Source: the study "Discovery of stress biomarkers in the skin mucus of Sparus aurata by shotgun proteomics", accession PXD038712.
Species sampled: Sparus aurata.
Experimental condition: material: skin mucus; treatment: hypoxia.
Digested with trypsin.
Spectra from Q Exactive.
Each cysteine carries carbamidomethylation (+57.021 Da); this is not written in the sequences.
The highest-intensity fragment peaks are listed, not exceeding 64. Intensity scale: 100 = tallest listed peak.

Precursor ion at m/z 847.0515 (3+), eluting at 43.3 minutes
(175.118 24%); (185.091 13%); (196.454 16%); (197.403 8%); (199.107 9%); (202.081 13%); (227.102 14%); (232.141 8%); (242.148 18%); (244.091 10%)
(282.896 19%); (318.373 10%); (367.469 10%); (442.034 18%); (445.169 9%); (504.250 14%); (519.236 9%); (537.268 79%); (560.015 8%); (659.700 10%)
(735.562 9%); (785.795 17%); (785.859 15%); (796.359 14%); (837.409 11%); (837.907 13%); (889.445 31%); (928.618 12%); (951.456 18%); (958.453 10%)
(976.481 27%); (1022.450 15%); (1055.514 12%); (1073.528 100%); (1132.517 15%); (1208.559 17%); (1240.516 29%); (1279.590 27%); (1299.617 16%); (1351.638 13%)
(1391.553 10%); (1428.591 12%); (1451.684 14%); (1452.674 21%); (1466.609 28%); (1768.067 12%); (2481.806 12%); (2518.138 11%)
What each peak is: y1 = 175.118, int(PS) = 185.091, int(EP-CO) = 199.107, b2 = 202.081, int(EP) = 227.102, int(NE) = 244.091, b4 = 445.169, y4 = 504.250, y10++ = 537.268, y8 = 889.445, y9 = 976.481, y10-H2O = 1055.514, y10 = 1073.528, b11 = 1240.516, y12 = 1299.617, b13 = 1466.609
Ranking:
  SNENPPHFSTEPEPSGTQVQSNR (probable, 90%)
Mods: none
Molecular formula: C105H159N33O41
Calculated monoisotopic mass: 2538.1371 Da
Matched intensity: 50%
Cleavages seen: 8 of 22
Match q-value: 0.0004
Protein match: NACHT domain-containing protein (A0A671WHL1)
Measured neutral mass: 2538.133 Da